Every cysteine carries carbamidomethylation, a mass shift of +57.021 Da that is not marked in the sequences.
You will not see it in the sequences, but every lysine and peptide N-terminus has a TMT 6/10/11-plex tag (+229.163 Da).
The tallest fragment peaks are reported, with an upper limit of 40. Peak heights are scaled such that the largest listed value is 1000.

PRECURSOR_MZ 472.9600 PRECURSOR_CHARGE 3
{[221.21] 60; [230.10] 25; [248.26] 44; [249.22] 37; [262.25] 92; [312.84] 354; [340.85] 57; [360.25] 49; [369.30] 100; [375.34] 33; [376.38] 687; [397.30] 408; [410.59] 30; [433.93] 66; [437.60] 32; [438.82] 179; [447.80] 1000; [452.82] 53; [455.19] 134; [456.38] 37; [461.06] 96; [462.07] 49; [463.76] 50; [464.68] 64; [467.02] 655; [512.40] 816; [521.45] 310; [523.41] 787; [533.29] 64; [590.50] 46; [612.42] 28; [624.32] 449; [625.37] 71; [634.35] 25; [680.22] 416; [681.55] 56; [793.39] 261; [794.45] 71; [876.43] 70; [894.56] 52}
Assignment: GFVFITFK
Certainty: near certain
PTMs: only the fixed ones | Formula: C66[13C]8H111N11[15N]2O14 | Bonds covered: 5 of 7 | Source protein: Heterogeneous nuclear ribonucleoprotein A/B (HNRNPAB, Q99729) | Position in protein: 196-203 | Precursor neutral mass: 1415.858 Da | Order not shown by the fragments: G1-V3
Fragment matches: 262.25 = y2++ | 312.84 = y3++ | 340.85 = b4++ | 369.30 = y4++ | 376.38 = y1 | 397.30 = b5++ | 438.82 = b6-H2O++ | 447.80 = b6++ | 467.02 = precursor-H2O+++ | 512.40 = b7-H2O++ | 521.45 = b7++ | 523.41 = y2 | 533.29 = b3 | 624.32 = y3 | 625.37 = y3 M+1 | 680.22 = b4 | 793.39 = b5 | 794.45 = b5 M+1 | 876.43 = b6-H2O | 894.56 = b6

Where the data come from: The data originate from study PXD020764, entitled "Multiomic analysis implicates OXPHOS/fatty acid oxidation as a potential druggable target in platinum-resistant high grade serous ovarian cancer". Species sampled: Homo sapiens. Recorded for this sample: material: cells; health: high grade serous ovarian cancer; extract: acetyl-lysine peptide enrichment (acetylome); multiplexed conditions: cell line pairs (platinum-sensitive and resistant), carboplatin 8 h, 24 h or vehicle, plus bridge channel. Cleaved with trypsin. Peptides were fragmented with CID and the spectra were recorded on Orbitrap Fusion. Fragment masses are of low resolution, good to about 0.5 m/z.